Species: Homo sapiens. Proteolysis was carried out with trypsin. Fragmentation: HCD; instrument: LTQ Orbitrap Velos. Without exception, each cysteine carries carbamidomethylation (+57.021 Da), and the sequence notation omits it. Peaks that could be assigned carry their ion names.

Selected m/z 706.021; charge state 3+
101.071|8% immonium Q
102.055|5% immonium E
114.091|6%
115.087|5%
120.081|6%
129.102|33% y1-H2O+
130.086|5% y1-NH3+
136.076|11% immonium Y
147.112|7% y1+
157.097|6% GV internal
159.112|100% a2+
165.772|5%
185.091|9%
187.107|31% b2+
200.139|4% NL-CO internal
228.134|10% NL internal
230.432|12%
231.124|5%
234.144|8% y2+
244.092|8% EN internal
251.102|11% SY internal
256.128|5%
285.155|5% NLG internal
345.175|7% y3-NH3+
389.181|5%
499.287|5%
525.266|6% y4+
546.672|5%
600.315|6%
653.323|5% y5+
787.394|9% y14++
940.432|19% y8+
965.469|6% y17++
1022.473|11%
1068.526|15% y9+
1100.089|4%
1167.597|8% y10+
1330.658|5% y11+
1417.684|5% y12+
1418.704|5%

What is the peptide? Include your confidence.
SVENLGVSYVKGTEQYQSK [99%]

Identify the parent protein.
DNA primase large subunit (PRIM2, P49643), residues 55 to 73.

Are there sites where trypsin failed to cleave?
1, on the C-terminal side of K11.

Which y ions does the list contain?
y1, y2, y4, y5, y8, y9, y10, y11, y12, y14 and y17.

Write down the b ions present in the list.
b2.